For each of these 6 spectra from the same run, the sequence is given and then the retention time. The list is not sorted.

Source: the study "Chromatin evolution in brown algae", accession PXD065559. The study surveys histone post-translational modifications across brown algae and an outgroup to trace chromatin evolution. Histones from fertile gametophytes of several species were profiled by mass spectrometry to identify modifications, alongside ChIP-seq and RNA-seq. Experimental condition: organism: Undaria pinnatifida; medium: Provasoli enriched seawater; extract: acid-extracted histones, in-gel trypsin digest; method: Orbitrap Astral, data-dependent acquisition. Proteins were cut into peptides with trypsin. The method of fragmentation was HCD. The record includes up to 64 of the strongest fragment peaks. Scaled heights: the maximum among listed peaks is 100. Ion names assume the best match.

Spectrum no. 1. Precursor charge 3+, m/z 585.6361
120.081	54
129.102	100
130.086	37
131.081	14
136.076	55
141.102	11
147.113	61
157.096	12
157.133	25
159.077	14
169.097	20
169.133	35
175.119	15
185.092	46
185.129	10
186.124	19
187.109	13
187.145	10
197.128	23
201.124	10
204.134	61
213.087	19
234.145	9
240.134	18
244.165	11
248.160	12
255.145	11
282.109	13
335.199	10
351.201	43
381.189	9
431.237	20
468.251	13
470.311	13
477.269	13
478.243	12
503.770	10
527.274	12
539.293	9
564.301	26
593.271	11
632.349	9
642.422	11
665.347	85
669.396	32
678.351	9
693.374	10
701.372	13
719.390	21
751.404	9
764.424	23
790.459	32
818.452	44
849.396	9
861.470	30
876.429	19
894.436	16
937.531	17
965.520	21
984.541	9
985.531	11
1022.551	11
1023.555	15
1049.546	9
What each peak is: {"y(1)-18": 129.102, "y(7)": 665.347, "y(1)": 147.113, "a(2)": 185.092, "y(1)-17": 130.086, "y(9)": 861.470, "y(6)": 564.301, "y(8)": 764.424, "y(15)-18^2": 719.390, "y(9)^2": 431.237, "b(9)-18": 876.429, "b(2)": 213.087, "b(9)": 894.436, "y(4)-17^2": 187.109, "b(3)-18": 282.109, "y(5)": 477.269, "y(2)": 248.160, "int PSVGH": 478.243, "b(6)": 593.271, "y(11)": 1049.546, "int SVGH": 381.189}
Best candidate: DPSVGHLSTPVTSSAATK (0.99)
Retention time: 37.3 min

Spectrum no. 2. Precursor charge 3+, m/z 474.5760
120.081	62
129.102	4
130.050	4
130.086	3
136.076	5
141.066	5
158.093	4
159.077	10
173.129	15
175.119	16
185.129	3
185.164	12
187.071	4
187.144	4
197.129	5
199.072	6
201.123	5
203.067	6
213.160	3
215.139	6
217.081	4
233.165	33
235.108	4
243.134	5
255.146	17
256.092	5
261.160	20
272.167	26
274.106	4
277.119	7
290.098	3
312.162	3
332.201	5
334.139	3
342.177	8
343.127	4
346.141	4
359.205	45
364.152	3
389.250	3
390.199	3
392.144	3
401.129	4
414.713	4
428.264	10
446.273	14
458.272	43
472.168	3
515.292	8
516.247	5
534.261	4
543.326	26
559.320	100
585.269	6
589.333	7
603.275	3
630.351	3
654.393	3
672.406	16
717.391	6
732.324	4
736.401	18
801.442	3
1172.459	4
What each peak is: {"y(5)": 559.320, "imm. F": 120.081, "y(3)": 359.205, "y(4)": 458.272, "a(2)": 233.165, "y(2)": 272.167, "b(2)": 261.160, "y(2)-17": 255.146, "y(6)": 672.406, "y(1)": 175.119, "int TV-28": 173.129, "int AS": 159.077, "y(3)-17": 342.177, "int IT": 215.139, "int SD": 203.067, "int SE-18": 199.072, "int IT-18": 197.129, "int EI": 243.134, "int AS-18": 141.066, "int ASD-18": 256.092, "b(5)-18": 516.247, "b(3)": 332.201, "int TV": 201.123, "y(1)-17": 158.093, "b(5)": 534.261, "int ASD": 274.106, "int SE": 217.081, "b(7)-18": 732.324, "int IT-28": 187.144, "b(6)-18": 603.275, "y(6)-18": 654.393, "int SDS": 290.098, "y(7)": 801.442, "int LA": 185.129}
Best candidate: FLASDSEITVSPR (0.90)
Retention time: 52.3 min

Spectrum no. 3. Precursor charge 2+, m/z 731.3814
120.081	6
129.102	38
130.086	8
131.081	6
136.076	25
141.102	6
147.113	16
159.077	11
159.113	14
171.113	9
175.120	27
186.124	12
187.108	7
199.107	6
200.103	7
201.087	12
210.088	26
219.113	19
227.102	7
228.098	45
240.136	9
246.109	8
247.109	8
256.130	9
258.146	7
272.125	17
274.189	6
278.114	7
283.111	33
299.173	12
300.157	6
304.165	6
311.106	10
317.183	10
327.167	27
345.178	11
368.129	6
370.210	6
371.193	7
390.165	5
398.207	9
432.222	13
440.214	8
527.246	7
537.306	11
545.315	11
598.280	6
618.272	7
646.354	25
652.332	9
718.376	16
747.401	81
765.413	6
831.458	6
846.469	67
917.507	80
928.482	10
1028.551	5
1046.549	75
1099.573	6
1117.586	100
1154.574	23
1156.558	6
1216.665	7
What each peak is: {"y(10)": 1117.586, "y(6)": 747.401, "y(8)": 917.507, "y(9)": 1046.549, "y(7)": 846.469, "b(3)-18": 228.098, "y(1)": 175.120, "b(4)-18": 327.167, "y(5)": 646.354, "int AQ(+0.98)A": 272.125, "int SV-28": 159.113, "y(3)": 432.222, "int AQ(+0.98)": 201.087, "b(2)": 159.077, "b(4)": 345.178, "a(4)": 317.183, "int VA": 171.113, "int SVA-18": 240.136, "b(5)-18": 398.207, "b(3)": 246.109, "int SV": 187.108, "b(6)-18": 527.246, "int LQE": 371.193, "y(11)": 1216.665, "int SVA": 258.146, "int VAQ(+0.98)": 300.157, "y(2)": 304.165, "b(7)-18": 598.280, "y(10)-18": 1099.573, "a(2)": 131.081}
Best candidate: ASSVAQ(+0.98)AVTTLQER (0.99)
Retention time: 49.1 min

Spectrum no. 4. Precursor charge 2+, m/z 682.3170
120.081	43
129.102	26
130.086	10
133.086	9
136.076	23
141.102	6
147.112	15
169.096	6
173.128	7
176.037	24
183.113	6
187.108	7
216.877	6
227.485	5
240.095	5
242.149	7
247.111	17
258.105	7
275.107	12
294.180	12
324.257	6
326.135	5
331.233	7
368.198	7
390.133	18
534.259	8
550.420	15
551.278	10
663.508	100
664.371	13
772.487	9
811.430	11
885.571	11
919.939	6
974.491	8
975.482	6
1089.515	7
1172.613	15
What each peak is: {"imm. F": 120.081, "y(1)-18": 129.102, "b(1)": 176.037, "imm. Y": 136.076, "b(3)": 390.133, "a(2)": 247.111, "y(1)": 147.112, "y(5)": 664.371, "b(2)": 275.107, "y(2)": 294.180, "y(6)": 811.430, "y(4)": 551.278, "y(1)-17": 130.086, "y(4)-17": 534.259, "y(7)": 974.491, "int QE": 258.105, "y(8)": 1089.515, "int LQ": 242.149, "b(3)-64": 326.135, "int QE-18": 240.095}
Best candidate: (+27.99)-M(+15.99)VDYFLQEFK (0.90)
Retention time: 97.3 min

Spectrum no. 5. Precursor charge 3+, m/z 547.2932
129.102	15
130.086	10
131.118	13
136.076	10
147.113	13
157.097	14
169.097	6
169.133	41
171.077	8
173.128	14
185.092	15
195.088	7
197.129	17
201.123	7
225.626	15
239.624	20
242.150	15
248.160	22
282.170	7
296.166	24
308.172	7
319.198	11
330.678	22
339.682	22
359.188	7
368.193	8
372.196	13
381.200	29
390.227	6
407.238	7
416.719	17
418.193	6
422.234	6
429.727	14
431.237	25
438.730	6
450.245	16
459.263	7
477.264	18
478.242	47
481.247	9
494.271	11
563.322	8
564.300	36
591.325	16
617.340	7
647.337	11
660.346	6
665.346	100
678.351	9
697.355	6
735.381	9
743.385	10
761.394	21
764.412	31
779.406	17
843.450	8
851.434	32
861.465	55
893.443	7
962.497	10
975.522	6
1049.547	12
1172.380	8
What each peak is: {"y(7)": 665.346, "y(9)": 861.465, "b(5)": 478.242, "int PV-28": 169.133, "y(6)": 564.300, "y(8)": 764.412, "b(8)-18^2": 381.200, "y(9)^2": 431.237, "b(6)^2": 296.166, "b(7)-18^2": 330.678, "b(7)^2": 339.682, "y(2)": 248.160, "b(8)-18": 761.394, "b(5)^2": 239.624, "y(5)": 477.264, "int PV": 197.129, "b(8)": 779.406, "a(5)": 450.245, "b(6)": 591.325, "y(1)-18": 129.102, "b(2)": 185.092, "a(2)": 157.097, "int LS-28": 173.128, "b(9)-18^2": 429.727, "y(1)": 147.113, "y(11)": 1049.547, "y(3)": 319.198, "y(7)-18": 647.337, "y(1)-17": 130.086, "b(7)": 678.351, "y(9)-18": 843.450, "int LS": 201.123, "y(5)-18": 459.263, "int GHL": 308.172, "int GH": 195.088, "int VGHL": 407.238, "b(9)^2": 438.730, "y(9)-18^2": 422.234, "b(10)": 975.522, "b(7)-18": 660.346}
Best candidate: PSVGHLSTPVTSSAATK (0.99)
Retention time: 30.7 min

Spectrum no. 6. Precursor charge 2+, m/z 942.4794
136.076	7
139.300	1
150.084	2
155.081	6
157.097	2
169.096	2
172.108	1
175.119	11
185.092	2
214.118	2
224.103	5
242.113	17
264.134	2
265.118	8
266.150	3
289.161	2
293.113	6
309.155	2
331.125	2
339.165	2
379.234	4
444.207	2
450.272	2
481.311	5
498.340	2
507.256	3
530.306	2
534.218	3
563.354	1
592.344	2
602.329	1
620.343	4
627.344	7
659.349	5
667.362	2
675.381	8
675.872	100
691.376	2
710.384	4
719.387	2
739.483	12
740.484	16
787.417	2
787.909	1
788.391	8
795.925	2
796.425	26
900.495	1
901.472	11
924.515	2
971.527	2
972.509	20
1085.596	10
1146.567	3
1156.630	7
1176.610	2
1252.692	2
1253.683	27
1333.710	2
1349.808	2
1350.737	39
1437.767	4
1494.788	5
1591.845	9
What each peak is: {"y(12)^2": 675.872, "y(12)": 1350.737, "y(11)": 1253.683, "y(15)^2": 796.425, "y(8)": 972.509, "int PGS": 242.113, "y(7)": 901.472, "y(1)": 175.119, "y(9)": 1085.596, "y(15)": 1591.845, "a(2)": 265.118, "y(6)": 788.391, "imm. Y": 136.076, "y(11)^2": 627.344, "y(10)": 1156.630, "int PG": 155.081, "b(2)": 293.113, "int PGS-18": 224.103, "y(5)": 659.349, "y(14)": 1494.788, "y(13)-18^2": 710.384, "int PPAL": 379.234, "y(13)": 1437.767, "int PGSPPA": 507.256, "b(5)": 534.218, "int PPA": 266.150, "int PGSP": 339.165, "y(4)": 530.306, "y(15)-18^2": 787.417, "int PA": 169.096, "int SP": 185.092, "int PPALA": 450.272, "y(12)-17^2": 667.362, "y(2)": 289.161, "int SP-28": 157.097, "y(13)^2": 719.387, "y(12)-17": 1333.710, "y(15)-17^2": 787.909, "int PPALAL": 563.354}
Best candidate: YEPGSPPALALEQ(+0.98)QINR (0.95)
Retention time: 65.8 min